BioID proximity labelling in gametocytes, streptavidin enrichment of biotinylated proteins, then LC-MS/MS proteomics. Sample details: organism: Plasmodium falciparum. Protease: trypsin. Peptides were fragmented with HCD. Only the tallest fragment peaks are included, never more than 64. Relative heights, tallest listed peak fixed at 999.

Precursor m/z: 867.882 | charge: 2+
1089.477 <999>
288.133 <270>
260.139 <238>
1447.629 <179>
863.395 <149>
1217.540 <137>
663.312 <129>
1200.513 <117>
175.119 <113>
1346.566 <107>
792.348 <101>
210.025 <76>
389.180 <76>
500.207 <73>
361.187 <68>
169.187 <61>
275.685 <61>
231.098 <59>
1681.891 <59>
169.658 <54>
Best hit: TWTEQPEAESSQADR
Confidence: secure
Calculated monoisotopic mass: 1733.7493 Da | Intensity explained: 90% | Cleavages seen: 9 of 14 | Observed mass: 1733.749 Da | Specificity: one end was not made by the enzyme | Order taken from the database: T1-W2, P6-E7, S10-Q12, A13-D14
Peak identities: {"y10": 1089.477, "b2": 288.133, "a2": 260.139, "y13": 1447.629, "y8": 863.395, "y11": 1217.540, "y6": 663.312, "y11-NH3": 1200.513, "y1": 175.119, "y12": 1346.566, "y7": 792.348, "b3": 389.180, "b4-H2O": 500.207, "y3": 361.187, "internal TE": 231.098}